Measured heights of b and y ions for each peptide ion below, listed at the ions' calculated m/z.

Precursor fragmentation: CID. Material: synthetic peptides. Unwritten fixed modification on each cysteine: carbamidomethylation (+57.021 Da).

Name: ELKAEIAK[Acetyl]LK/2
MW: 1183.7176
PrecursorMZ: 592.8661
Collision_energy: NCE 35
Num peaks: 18
243.134 2 b2
260.197 9 y2
371.229 6 b3
430.302 14 y3
442.266 12 b4
463.271 5 b8 2+
471.803 81 y8 2+
501.340 27 y4
528.345 95 y9 2+
571.309 7 b5
614.424 30 y5
684.393 6 b6
743.466 51 y6
755.430 3 b7
814.503 100 y7
925.535 5 b8
942.598 12 y8
1038.619 8 b9

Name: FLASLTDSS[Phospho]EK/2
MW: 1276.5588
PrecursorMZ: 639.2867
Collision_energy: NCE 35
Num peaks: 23
261.160 47 b2
276.155 7 y2
323.110 3 y5 2+
332.197 21 b3
373.634 5 y6 2+
419.229 15 b4
430.176 2 y7 2+
443.154 26 y3
473.692 4 y8 2+
509.210 8 y9 2+
530.186 12 y4
532.313 23 b5
565.753 14 y10 2+
645.213 2 y5
746.260 69 y6
748.388 14 b7
835.420 6 b8
859.344 24 y7
946.377 56 y8
1002.418 8 b9
1017.414 100 y9
1130.498 6 y10
1131.461 5 b10

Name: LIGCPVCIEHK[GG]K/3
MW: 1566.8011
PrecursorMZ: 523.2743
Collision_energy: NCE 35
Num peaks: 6
227.175 4 b2
514.271 2 y7 2+
562.798 7 y8 2+
642.813 1 y9 2+
671.324 100 y10 2+
727.866 3 y11 2+

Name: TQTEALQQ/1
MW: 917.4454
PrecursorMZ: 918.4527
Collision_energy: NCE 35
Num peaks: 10
275.135 6 y2
331.161 2 b3
388.219 7 y3
459.256 13 y4
460.204 6 b4
531.241 18 b5
588.299 7 y5
644.325 76 b6
689.346 39 y6
772.384 100 b7

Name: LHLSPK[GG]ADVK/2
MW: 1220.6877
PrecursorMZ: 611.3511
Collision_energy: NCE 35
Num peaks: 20
246.181 18 y2
251.150 59 b2
361.208 2 y3
364.234 44 b3
429.738 1 y7 2+
431.251 6 b7 2+
432.245 4 y4
451.266 13 b4
486.280 2 y8 2+
538.298 3 b9 2+
548.319 1 b5
554.809 100 y9 2+
674.383 3 y5
771.436 33 y6
790.457 2 b6
858.468 61 y7
861.494 4 b7
971.552 80 y8
976.521 37 b8
1075.589 7 b9

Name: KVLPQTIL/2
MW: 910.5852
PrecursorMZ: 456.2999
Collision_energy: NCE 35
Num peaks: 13
132.102 3 y1
228.171 4 b2
245.186 5 y2
334.211 5 b6 2+
341.255 81 b3
346.234 4 y3
390.753 42 b7 2+
438.307 10 b4
566.366 6 b5
571.345 100 y5
667.414 16 b6
684.429 8 y6
780.498 38 b7

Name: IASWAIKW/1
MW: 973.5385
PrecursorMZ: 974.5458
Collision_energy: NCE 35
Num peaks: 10
333.192 24 y2
446.276 21 y3
458.240 20 b4
517.313 14 y4
529.277 100 b5
642.361 72 b6
703.393 7 y5
770.456 35 b7
790.425 21 y6
861.462 4 y7

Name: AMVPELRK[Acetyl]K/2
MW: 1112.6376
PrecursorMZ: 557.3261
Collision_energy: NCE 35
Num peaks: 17
203.085 16 b2
302.153 5 b3
317.218 3 y2
399.206 1 b4
406.753 100 y6 2+
456.287 35 y7 2+
473.319 5 y3
484.273 2 b8 2+
521.807 6 y8 2+
528.249 2 b5
586.404 8 y4
641.333 1 b6
715.446 4 y5
797.434 2 b7
812.499 85 y6
911.567 5 y7
967.539 5 b8

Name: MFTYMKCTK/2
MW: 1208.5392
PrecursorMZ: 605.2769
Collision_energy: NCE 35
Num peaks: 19
248.160 3 y2
279.116 21 b2
334.167 3 y5 2+
380.164 19 b3
408.191 23 y3
415.699 4 y6 2+
466.222 94 y7 2+
532.224 3 b8 2+
536.286 27 y4
539.757 56 y8 2+
543.227 5 b4
667.327 50 y5
674.268 4 b5
802.363 2 b6
830.390 55 y6
931.438 100 y7
962.393 4 b7
1063.441 11 b8
1078.506 15 y8

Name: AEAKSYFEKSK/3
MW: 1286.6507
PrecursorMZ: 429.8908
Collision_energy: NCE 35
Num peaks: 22
200.613 4 b4 2+
201.087 15 b2
234.145 3 y2
319.679 4 y5 2+
362.240 5 y3
399.195 3 b7 2+
400.219 15 b4
401.211 6 y6 2+
444.727 5 y7 2+
463.716 4 b8 2+
487.251 1 b5
491.282 17 y4
508.774 11 y8 2+
527.764 4 b9 2+
544.293 100 y9 2+
571.280 4 b10 2+
608.814 26 y10 2+
638.351 7 y5
650.314 6 b6
797.383 1 b7
801.414 2 y6
888.446 8 y7

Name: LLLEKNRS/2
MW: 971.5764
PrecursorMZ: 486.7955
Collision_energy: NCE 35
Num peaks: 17
227.175 29 b2
252.648 2 y4 2+
299.202 1 b5 2+
317.169 1 y5 2+
340.259 6 b3
356.224 10 b6 2+
373.711 75 y6 2+
376.194 13 y3
430.253 100 y7 2+
434.274 7 b7 2+
469.302 23 b4
504.289 15 y4
597.397 1 b5
633.331 20 y5
711.440 1 b6
746.416 82 y6
859.500 4 y7

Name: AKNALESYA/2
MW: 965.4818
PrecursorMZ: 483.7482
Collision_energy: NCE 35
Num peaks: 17
200.139 9 b2
249.655 3 b5 2+
253.118 24 y2
314.182 2 b3
340.150 57 y3
357.693 2 b7 2+
385.219 17 b4
439.224 87 b8 2+
448.230 8 y8 2+
469.193 90 y4
498.303 80 b5
582.277 20 y5
627.346 100 b6
653.314 2 y6
714.378 24 b7
767.357 13 y7
877.441 35 b8

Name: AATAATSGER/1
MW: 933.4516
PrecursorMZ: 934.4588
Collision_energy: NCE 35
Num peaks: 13
315.166 15 b4
361.183 23 y3
386.203 29 b5
448.215 68 y4
487.251 36 b6
549.263 76 y5
574.283 8 b7
620.300 81 y6
631.305 21 b8
691.337 95 y7
760.347 72 b9
792.385 100 y8
863.422 9 y9